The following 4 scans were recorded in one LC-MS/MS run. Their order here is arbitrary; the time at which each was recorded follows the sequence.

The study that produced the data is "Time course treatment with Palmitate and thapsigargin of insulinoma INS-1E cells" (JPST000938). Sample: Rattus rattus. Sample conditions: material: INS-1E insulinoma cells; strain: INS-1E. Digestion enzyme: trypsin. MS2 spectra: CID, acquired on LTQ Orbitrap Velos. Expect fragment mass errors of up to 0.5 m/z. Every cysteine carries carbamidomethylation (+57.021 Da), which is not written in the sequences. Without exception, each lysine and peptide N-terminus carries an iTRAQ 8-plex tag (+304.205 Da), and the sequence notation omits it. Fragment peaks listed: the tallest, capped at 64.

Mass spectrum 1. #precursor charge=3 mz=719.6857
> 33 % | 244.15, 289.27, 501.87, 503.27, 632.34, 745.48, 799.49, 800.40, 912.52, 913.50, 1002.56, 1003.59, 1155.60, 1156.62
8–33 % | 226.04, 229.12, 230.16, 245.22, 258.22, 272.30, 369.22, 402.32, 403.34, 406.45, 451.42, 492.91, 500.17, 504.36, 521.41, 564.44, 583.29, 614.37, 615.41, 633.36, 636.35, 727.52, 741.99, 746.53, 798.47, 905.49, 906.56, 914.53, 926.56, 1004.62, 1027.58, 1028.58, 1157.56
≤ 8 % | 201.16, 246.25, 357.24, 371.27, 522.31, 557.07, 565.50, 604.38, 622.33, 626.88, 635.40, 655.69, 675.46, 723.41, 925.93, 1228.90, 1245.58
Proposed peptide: TDDYLDQPCLETINR (prob. 99%)
Fragment assignments: y2 (289.27), y3 (402.32), y3 isotope (403.34), b1 (406.45), y8-H2O++ (492.91), y8++ (501.87), y4 (503.27), y4 isotope (504.36), b2 (521.41), y9-H2O++ (557.07), y5-H2O or y10-H2O++ (614.37), b8++ (626.88), y5 (632.34), y5 isotope (633.36), b3 (636.35), y6-H2O (727.52), y6 (745.48), y6 isotope (746.53), b4 (799.49), b4 isotope (800.40), y7 (905.49), y7 isotope (906.56), b5 (912.52), b5 isotope (913.50), b13-H2O++ (925.93), y8 (1002.56), b6 (1027.58), b6 isotope (1028.58), b7 (1155.60), b7 isotope (1156.62), y10 (1245.58)
Retention time: 40.8 min

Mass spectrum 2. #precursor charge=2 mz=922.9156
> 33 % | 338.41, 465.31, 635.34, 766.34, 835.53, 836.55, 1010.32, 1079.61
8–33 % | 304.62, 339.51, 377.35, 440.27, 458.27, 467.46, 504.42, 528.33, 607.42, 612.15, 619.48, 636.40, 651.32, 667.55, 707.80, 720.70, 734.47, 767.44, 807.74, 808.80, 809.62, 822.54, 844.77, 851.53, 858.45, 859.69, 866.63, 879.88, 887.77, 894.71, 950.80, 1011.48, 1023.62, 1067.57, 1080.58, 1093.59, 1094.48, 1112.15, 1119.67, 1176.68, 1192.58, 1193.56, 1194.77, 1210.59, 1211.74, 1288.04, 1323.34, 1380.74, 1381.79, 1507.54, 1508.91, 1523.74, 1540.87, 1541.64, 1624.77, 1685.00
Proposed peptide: CGEDEDTVPAEYR (prob. 99%)
Fragment assignments: y2 (338.41), b1 (465.31), y3 (467.46), b2-H2O (504.42), y5 (635.34), y5 isotope (636.40), b3 (651.32), y6 (734.47), b4 (766.34), b4 isotope (767.44), y7 (835.53), y7 isotope (836.55), b6 (1010.32), b6 isotope (1011.48), y9 (1079.61), y9 isotope (1080.58), b7-H2O (1093.59), y10-H2O (1176.68), b8-H2O (1192.58), b8-H2O isotope (1193.56), b8 (1210.59), y12 (1380.74), y12 isotope (1381.79), b11 (1507.54)
Retention time: 27.0 min

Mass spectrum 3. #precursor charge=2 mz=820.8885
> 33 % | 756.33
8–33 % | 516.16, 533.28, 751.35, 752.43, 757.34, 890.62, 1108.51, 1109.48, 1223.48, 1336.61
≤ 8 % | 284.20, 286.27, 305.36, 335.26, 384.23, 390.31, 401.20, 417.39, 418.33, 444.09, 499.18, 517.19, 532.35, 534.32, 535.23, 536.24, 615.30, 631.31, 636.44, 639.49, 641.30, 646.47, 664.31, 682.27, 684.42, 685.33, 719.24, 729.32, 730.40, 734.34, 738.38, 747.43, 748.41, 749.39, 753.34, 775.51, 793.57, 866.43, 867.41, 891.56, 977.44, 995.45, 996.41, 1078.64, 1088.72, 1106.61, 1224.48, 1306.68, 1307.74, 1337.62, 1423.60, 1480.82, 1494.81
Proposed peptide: LDIEDSEAECR (prob. 99%)
Fragment assignments: y2 (335.26), b1 (418.33), b2 (533.28), b2 isotope (534.32), y4 (535.23), y4 isotope (536.24), b3 (646.47), y5 (664.31), y6 (751.35), y6 isotope (752.43), b4 (775.51), y7 (866.43), y7 isotope (867.41), b5 (890.62), b5 isotope (891.56), y8 (995.45), y8 isotope (996.41), b7 (1106.61), y9 (1108.51), y9 isotope (1109.48), y10 (1223.48), y10 isotope (1224.48), b9 (1306.68), b9 isotope (1307.74)
Retention time: 34.0 min

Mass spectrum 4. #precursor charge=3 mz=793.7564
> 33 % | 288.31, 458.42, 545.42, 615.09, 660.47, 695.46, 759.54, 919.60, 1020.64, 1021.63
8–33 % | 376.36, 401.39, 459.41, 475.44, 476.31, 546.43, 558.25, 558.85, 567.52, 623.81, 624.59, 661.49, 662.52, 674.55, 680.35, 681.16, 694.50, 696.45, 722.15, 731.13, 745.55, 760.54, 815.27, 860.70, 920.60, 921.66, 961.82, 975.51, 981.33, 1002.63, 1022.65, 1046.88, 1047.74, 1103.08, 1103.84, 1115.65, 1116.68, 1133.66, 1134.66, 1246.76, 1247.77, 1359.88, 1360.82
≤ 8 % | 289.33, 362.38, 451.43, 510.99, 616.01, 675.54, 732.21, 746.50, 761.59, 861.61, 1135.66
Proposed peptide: GLAQADDGTLITCVDSGILR (prob. 99%)
Fragment assignments: y2 (288.31), b1 (362.38), y3 (401.39), y4 (458.42), y4 isotope (459.41), b2 (475.44), y9++ (510.99), y5 (545.42), y10++ (567.52), b10-H2O++ or y11-H2O++ (615.09), y11++ or b10++ (623.81), y6 (660.47), y6 isotope (661.49), b4 (674.55), b4 isotope (675.54), b11++ (680.35), b12-H2O++ (722.15), b12++ (731.13), b5 (745.55), b5 isotope (746.50), y7 (759.54), b14++ or b6 (860.70), y8 (919.60), y8 isotope (920.60), b16++ (961.82), b7 (975.51), b17-H2O++ (981.33), y9-H2O (1002.63), y9 (1020.64), y9 isotope (1021.63), b18++ (1046.88), b19++ (1103.08), b9-H2O (1115.65), y10 or b9 (1133.66), y11 or b10 (1246.76), b11 (1359.88), b11 isotope (1360.82)
Retention time: 47.3 min